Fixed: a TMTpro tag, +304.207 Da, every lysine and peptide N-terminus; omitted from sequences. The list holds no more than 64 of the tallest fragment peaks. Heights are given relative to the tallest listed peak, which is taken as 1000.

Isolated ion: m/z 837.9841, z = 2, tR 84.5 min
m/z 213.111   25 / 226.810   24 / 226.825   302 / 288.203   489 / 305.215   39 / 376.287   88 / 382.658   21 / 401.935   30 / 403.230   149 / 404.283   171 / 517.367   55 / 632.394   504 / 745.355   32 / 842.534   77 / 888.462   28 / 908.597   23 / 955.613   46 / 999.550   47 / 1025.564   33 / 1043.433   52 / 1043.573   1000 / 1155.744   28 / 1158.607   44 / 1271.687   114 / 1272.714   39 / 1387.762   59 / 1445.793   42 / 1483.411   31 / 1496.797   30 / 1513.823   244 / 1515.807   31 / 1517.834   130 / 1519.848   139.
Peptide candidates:
- VLDPLLTTDDLR (0.99)
Molecular formula: C68[13C]7H128N16[15N]2O24 | Calculated mass: 1673.9524 Da | Mass error: +0.7 ppm | Intensity explained: 69% | Protein's organism: Bdellovibrio bacteriovorus
Peak labels:
| m/z | ion |
|---|---|
| 288.20 | y2 |
| 305.22 | tag ion |
| 376.29 | a1 |
| 403.23 | y3 |
| 404.28 | b1 |
| 517.37 | b2 |
| 632.39 | b3 |
| 842.53 | b5 |
| 955.61 | b6 |
| 1025.56 | y9-H2O |
| 1043.57 | y9 |
| 1158.61 | y10 |
| 1271.69 | y11 |
| 1387.76 | b10 |

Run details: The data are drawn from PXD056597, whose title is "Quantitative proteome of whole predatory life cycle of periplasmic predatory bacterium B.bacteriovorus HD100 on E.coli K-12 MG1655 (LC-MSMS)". The sample comes from Bdellovibrio bacteriovorus HD100. Recorded for this sample: strain: HD100 and K-12 MG1655; material: cell pellet; genotype: wild type; medium: Ca/HEPES buffer. Cleavage enzyme: trypsin. Spectra from Orbitrap Fusion Lumos.